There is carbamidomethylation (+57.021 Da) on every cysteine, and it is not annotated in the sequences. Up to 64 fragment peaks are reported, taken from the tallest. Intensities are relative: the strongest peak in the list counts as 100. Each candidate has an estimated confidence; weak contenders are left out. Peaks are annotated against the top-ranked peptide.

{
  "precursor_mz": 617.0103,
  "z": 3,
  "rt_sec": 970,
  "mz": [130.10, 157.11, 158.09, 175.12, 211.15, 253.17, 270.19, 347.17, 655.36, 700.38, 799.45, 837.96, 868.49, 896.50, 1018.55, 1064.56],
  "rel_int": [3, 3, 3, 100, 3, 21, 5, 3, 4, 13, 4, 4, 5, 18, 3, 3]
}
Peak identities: y1 = 175.12, y3 = 347.17, b2 = 270.19, b6 = 655.36, b9 = 896.50, b16++ = 837.96, y1-H2O = 157.11, y1-NH3 = 158.09, y6-NH3 = 700.38, y7-NH3 = 799.45, y10-NH3 = 1064.56, b2-NH3 = 253.17
Top hit: LREGQAIGAHVTLRGDR
Est. probability: 0.90
Lower-ranked matches: -
Modified residues: none
Molecular formula: C77H133N29O24
Calculated mass: 1848.0078 Da
Error: +0.7 ppm
Intensity explained: 93%
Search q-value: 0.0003
Neutral mass: 1848.009 Da
Order not shown by the fragments: L1-R2, E3-A6, I7-A9, H10-R14, G15-D16

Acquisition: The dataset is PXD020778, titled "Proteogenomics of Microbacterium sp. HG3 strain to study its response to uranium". Sampled organism(s): Microbacterium sp. Proteins were separated by SDS-PAGE, gel bands were excised and digested with trypsin, and peptides were analysed by nanoLC-MS/MS with a 180-min gradient on a Q Exactive HF. The sample: strain: HG3. The protease here was trypsin. Instrument of acquisition: Q Exactive HF.